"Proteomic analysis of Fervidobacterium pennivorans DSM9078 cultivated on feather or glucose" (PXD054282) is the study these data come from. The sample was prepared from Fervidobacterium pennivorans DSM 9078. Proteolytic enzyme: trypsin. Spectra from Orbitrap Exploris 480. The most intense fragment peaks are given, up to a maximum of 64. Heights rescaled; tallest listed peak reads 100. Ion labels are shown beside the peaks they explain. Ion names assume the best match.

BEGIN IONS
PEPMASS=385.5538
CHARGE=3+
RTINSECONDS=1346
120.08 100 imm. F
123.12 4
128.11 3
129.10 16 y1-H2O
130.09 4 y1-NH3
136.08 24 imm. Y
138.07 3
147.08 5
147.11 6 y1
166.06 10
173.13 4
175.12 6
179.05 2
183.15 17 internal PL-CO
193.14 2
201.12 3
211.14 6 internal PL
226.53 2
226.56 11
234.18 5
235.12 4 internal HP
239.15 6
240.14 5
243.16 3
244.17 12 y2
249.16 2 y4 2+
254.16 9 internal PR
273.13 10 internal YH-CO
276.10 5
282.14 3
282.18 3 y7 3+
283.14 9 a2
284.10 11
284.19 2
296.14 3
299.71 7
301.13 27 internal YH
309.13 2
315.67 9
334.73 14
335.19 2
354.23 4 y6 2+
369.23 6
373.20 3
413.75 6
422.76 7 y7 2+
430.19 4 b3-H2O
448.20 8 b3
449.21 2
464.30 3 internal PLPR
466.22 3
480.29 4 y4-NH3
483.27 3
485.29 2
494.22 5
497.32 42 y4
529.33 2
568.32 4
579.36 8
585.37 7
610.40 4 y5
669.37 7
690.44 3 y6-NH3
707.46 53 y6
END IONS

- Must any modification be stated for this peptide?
  Nope.

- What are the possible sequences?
  FYHPLPRPK
Certainty: 99%